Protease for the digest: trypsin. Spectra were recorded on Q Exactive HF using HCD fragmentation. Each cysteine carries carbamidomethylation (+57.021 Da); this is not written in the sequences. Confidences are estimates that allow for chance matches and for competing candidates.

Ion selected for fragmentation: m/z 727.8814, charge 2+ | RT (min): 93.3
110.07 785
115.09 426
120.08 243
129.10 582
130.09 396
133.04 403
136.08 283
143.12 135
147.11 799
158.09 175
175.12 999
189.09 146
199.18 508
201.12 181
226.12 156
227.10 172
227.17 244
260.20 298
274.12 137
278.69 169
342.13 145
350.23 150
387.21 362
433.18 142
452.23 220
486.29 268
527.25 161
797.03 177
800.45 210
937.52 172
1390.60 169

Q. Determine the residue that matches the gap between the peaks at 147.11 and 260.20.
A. They sit 113.09 apart, and that matches leucine or isoleucine (L/I) (residue mass 113.08).

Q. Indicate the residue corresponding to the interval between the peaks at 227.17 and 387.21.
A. The interval measures 160.04 and matches cysteine (C) with carbamidomethylation, residue mass 160.03.

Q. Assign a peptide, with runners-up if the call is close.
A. ILCMHGGLSPELK, secure

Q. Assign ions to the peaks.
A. 110.07 immonium H; 129.10 y1-H2O; 130.09 y1-NH3; 133.04 immonium C(cam); 147.11 y1; 199.18 a2; 201.12 internal-LS; 227.10 internal-PE; 227.17 b2; 260.20 y2; 274.12 internal-LC; 387.21 b3; 486.29 y4; 800.45 y8